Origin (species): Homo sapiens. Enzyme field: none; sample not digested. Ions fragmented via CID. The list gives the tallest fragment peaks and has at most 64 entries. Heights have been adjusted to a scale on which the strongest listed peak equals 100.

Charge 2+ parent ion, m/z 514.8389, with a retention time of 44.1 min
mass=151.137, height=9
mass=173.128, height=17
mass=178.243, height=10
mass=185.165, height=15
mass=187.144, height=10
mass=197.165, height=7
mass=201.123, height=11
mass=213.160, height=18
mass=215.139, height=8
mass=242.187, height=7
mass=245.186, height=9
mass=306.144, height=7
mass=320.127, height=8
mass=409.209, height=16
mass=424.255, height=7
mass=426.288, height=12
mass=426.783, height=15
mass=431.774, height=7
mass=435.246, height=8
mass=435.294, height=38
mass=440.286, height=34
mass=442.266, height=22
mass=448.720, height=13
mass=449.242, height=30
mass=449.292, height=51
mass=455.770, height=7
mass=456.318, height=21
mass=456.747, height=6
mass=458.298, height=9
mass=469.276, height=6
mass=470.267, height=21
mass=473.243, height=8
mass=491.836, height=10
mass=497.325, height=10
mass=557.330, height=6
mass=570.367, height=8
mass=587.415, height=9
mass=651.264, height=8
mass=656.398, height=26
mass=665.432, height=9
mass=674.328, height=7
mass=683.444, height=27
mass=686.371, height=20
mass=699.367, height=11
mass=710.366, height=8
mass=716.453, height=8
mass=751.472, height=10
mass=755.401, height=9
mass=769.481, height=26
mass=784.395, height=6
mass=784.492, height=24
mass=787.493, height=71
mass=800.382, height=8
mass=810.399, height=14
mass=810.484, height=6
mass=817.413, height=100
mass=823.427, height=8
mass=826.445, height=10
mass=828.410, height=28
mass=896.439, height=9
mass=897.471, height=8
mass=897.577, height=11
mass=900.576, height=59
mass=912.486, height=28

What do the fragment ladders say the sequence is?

A neutral mass of 1027.663 Da follows from the precursor at m/z 514.8389 with charge 2+.

y series, C-terminal residue first, counted from water plus a proton (19.018):
y2 245.186: +226.168 = tentatively L/I + L/I
y(n) 587.415: +342.229 = a gap (residues unknown)
y(n) 716.453: +129.038 = E
y(n) 787.493: +71.040 = A
y(n) 900.576: +113.083 = L/I
Gap from the last y ion to MH+: 128.09 = K

Take a proton (1.007) as the start and read the b series from the N-terminus:
b2 242.187: +241.180 = possibly K + L/I
b4 442.266: +200.079 = possibly A + E, or C + P
b5 570.367: +128.101 = K
b6 683.444: +113.077 = L/I
b7 784.492: +101.048 = T
b8 897.577: +113.085 = L/I
Gap from the last b ion to MH+ - H2O: 113.08 = L/I

The matched peptide is KLAEKLTIL, calculated mass 1027.664 Da. The mass differences alone cannot distinguish L from I.

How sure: firm, 99%
Fragment annotation:
* 245.186 = y2
* 587.415 = y5
* 716.453 = y6
* 787.493 = y7
* 900.576 = y8
* 242.187 = b2
* 442.266 = b4
* 570.367 = b5
* 683.444 = b6
* 784.492 = b7
* 897.577 = b8
* 449.292 = b8++
* 769.481 = y7-H2O
* 424.255 = b4-H2O
* 665.432 = b6-H2O
* 440.286 = b8-H2O++
* 456.318 = int. KLTI